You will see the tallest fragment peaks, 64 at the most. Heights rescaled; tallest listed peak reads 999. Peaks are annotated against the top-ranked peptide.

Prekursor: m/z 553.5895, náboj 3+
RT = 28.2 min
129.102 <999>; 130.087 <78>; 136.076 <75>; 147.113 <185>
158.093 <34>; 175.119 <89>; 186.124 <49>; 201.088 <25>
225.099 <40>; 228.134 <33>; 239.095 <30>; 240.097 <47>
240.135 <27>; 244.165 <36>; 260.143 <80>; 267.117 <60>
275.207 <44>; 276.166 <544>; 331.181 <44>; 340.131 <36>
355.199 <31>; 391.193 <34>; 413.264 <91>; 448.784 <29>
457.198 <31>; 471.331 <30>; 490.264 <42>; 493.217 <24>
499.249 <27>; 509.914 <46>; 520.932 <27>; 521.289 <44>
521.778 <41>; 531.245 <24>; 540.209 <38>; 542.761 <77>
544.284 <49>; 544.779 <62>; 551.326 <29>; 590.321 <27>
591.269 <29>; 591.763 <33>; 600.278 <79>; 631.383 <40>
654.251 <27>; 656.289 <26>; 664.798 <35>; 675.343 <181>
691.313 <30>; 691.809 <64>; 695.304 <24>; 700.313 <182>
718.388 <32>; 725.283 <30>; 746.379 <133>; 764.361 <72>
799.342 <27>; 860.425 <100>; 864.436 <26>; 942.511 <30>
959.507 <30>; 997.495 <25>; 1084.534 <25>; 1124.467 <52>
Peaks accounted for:
y1: 175.12
y2: 276.17
y3: 391.19
y4: 490.26
y6: 675.34
y7: 746.38
y8: 860.43
y9: 997.50
y9^2: 499.25
y10^2: 542.76
y11^2: 600.28
y12^2: 664.80
y13^2: 700.31
y14^2: 764.36
y14^3: 509.91
b2: 260.14
b3: 331.18
b7: 799.34
b8^2: 457.20
y1-NH3: 158.09
y11-H2O^2: 591.27
y11-NH3^2: 591.76
y12-NH3^2: 656.29
y13-H2O^2: 691.31
y13-NH3^2: 691.81
int. AE: 201.09
int. SH: 225.10
int. QV: 228.13
Match: MKAEN(deam)SHNAGQVDTR
Estimated confidence: 99%
PTMs: deamidation on N5; Molecular formula: C65H107N23O26S; Share of listed intensity explained: 46%; Neutral mass: 1657.747 Da; Residues the ladder does not order: G10-Q11

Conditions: Species in the dataset: Homo sapiens and Mus musculus. Digested with trypsin. Spectra from Q Exactive.